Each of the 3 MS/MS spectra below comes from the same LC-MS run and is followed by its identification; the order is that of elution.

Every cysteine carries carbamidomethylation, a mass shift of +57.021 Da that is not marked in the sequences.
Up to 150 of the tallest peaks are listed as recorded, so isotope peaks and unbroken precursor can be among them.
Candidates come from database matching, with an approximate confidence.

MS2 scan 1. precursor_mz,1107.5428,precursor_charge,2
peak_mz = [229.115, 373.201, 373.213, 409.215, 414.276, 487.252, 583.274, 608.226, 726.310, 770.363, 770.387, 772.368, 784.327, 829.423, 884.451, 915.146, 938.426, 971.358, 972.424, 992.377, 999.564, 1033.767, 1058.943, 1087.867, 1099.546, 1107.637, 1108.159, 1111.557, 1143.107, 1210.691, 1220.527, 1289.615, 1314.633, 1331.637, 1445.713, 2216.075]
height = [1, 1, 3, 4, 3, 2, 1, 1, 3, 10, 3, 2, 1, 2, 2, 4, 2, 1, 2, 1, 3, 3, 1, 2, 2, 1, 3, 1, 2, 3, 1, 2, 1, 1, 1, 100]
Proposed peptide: IDENKDDSSITIIPADNPEK
Certainty: high, 90%
Not ruled out: none close
Modifications: none
Explained intensity: 13%
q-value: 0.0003
Annotation: 229.115 b_2, 373.213 y_3, 487.252 y_4, 583.274 b_5-NH3, 770.363 y_7, 1210.691 y_11, 1314.633 b_12-NH3, 1331.637 b_12

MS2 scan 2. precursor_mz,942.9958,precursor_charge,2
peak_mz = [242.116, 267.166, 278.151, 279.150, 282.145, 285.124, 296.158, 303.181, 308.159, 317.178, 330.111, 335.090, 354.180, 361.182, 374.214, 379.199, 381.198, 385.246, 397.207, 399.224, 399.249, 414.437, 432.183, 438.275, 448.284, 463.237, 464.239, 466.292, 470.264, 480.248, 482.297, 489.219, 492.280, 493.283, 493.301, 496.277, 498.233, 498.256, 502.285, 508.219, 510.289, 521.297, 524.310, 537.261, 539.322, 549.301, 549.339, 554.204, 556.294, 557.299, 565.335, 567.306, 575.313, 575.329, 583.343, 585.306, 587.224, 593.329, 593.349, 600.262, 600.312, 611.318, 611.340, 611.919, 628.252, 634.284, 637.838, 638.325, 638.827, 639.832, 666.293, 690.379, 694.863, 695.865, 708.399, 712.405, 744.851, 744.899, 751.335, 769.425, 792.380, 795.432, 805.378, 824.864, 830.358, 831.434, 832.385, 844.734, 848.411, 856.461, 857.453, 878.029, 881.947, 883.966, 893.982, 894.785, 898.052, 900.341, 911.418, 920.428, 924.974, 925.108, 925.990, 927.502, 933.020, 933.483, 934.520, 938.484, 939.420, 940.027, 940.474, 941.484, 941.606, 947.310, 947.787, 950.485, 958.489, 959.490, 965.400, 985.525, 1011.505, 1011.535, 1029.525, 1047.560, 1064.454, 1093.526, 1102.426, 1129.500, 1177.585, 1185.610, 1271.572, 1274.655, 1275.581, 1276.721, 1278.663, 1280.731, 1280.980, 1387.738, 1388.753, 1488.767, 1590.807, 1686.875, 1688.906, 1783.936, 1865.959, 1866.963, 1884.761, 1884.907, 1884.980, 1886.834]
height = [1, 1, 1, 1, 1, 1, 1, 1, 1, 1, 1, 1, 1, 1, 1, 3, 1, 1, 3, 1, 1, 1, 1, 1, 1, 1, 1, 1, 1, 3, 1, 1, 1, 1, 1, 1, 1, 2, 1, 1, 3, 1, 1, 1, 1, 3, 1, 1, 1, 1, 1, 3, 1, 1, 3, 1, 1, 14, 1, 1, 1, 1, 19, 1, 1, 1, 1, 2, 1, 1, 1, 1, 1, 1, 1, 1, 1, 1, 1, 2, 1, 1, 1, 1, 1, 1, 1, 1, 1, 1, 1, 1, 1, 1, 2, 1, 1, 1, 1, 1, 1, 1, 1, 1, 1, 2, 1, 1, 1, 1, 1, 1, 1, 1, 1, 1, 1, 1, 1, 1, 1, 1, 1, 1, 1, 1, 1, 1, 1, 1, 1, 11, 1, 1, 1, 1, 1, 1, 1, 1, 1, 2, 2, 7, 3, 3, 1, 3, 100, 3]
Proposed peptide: TPPTTIPSYASGPLQAQR
Certainty: high, 90%
Not ruled out: none close
Modifications: none
Explained intensity: 72%
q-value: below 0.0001
Annotation: 278.151 b_3-H2O, 296.158 b_3, 303.181 y_2, 374.214 y_3, 379.199 b_4-H2O, 397.207 b_4, 399.224 int. TIPS, 470.264 a_5, 480.248 b_5-H2O, 498.256 b_5, 510.289 int. PPTTI, 583.343 a_6, 593.329 b_6-H2O, 611.340 b_6, 637.838 y_12(2+), 690.379 b_7-H2O, 708.399 b_7, 712.405 y_6, 744.899 y_14(2+), 769.425 y_7, 795.432 b_8, 856.461 y_8, 883.966 y_17-NH3(2+), 927.502 y_9, 940.474 b_9-H2O, 941.484 b_9-H2O 13C, 958.489 b_9, 1011.505 b_10-H2O, 1029.525 b_10, 1177.585 y_11, 1274.655 y_12, 1387.738 y_13, 1388.753 y_13 13C, 1488.767 y_14, 1686.875 y_16, 1783.936 y_17, 1884.980 prec

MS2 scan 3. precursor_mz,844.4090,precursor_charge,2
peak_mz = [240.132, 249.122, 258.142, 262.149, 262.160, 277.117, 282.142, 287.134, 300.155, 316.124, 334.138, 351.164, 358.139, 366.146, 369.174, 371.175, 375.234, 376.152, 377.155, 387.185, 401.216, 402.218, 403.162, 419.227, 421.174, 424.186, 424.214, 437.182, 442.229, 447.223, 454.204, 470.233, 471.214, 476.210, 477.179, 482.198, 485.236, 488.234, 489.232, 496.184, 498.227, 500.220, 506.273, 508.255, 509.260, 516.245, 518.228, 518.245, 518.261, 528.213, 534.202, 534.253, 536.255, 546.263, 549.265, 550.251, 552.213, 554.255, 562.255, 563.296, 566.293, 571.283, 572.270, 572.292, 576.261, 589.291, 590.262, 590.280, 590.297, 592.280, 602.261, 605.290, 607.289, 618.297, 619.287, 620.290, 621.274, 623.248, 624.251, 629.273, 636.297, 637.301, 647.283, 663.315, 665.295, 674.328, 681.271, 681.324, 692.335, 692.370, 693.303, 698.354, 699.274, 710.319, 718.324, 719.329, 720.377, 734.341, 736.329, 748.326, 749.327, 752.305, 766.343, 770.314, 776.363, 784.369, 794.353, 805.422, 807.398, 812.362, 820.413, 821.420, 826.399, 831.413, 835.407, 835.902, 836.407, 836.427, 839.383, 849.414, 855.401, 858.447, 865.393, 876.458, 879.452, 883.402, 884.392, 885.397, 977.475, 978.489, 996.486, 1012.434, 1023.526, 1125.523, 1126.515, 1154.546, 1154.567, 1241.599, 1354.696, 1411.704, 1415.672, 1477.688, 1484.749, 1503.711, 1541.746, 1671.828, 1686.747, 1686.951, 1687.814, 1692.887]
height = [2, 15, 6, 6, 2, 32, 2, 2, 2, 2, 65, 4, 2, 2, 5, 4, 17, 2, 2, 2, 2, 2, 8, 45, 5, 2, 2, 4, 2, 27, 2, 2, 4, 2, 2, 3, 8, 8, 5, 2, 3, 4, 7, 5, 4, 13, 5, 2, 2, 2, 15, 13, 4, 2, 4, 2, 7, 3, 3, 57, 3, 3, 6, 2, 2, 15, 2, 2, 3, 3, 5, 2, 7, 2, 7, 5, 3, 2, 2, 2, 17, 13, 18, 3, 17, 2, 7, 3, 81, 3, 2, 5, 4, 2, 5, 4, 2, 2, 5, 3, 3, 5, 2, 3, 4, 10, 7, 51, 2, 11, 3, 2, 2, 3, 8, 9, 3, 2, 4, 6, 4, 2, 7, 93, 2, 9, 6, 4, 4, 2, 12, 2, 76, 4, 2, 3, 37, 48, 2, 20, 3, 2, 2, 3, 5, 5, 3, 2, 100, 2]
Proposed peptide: FEGLSMFAIEGMLSR
Certainty: very high, 99%
Not ruled out: none close
Modifications: none
Explained intensity: 71%
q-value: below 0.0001
Annotation: 240.132 int. GLS-H2O, 249.122 a_2, 258.142 int. GLS, 262.149 y_2, 277.117 b_2, 282.142 int. EGL-H2O, 300.155 int. EGL, 316.124 b_3-H2O, 334.138 b_3, 366.146 int. SMF, 375.234 y_3, 387.185 int. EGLS, 419.227 a_4, 437.182 int. SMFA, 447.223 b_4, 506.273 y_4, 516.245 b_5-H2O, 534.253 b_5, 546.263 y_5-NH3, 563.296 y_5, 637.301 a_6, 647.283 b_6-H2O, 665.295 b_6, 674.328 y_6-H2O, 692.335 y_6, 784.369 a_7, 794.353 b_7-H2O, 805.422 y_7, 812.362 b_7, 835.407 prec-H2O(2+), 835.902 prec-NH3(2+), 836.407 prec-NH3(2+) 13C, 855.401 a_8, 858.447 y_8-H2O, 865.393 b_8-H2O, 876.458 y_8, 883.402 b_8, 996.486 b_9, 1023.526 y_9, 1125.523 b_10, 1154.567 y_10, 1241.599 y_11, 1411.704 y_13, 1687.814 prec

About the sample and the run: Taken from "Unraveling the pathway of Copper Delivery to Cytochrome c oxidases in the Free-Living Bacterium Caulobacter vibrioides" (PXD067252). Sample from Caulobacter vibrioides NA1000. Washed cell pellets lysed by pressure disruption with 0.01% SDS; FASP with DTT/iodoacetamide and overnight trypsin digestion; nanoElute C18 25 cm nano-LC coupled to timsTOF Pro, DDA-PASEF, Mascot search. Recorded for this sample: strain: NA1000; material: whole cells. Digestion protease: trypsin. Spectra from timsTOF Pro.